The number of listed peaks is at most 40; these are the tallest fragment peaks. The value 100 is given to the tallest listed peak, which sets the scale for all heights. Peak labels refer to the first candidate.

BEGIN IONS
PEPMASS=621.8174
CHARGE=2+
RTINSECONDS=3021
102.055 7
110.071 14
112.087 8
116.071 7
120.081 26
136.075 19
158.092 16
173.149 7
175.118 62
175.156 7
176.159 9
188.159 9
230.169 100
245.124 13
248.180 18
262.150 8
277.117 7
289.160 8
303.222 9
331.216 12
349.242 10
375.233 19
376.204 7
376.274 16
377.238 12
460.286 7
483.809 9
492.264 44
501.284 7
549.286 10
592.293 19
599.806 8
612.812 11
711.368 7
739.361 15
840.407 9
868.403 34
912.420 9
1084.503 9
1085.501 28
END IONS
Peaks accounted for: 102.06 [imm E]; 112.09 [imm R-NH3]; 120.08 [imm F]; 158.09 [y1-NH3]; 175.12 [y1]; 230.17 [intact tag]; 245.12 [y2-NH3]; 262.15 [y2]; 303.22 [a1]; 331.22 [b1]; 375.23 [y3]; 592.29 [b3]; 612.81 [precursor-H2O^2+]; 711.37 [a4]; 739.36 [b4]; 840.41 [a5]; 868.40 [b5]; 912.42 [y7]
Candidates:
1. [TMT6plex]-TTC[Carbamidomethyl]FEISR [confident, 99%]
PTMs: a TMT 6/10/11-plex tag on the N-terminus and carbamidomethylation on C3
Theoretical neutral mass: 1241.6277 Da
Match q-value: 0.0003
Organism: Mus musculus
Residues whose order the peaks leave open: T2-C3

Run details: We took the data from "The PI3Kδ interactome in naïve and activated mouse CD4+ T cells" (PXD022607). The sample is from Mus musculus. Streptavidin pull-down of p110δ-AviTag or control from lysates; in-gel trypsin digestion; TMT10plex labelling; high-pH reversed-phase fractionation; nLC-MS/MS on Q Exactive Plus with HCD. Sample conditions: material: CD4+ T cell blasts; extract: streptavidin affinity purification; mixed: p110δ-AviTag vs control pull-down, unstimulated vs TCR-stimulated. Enzyme used for proteolysis: trypsin. Recorded with HCD fragmentation (instrument: Q Exactive Plus).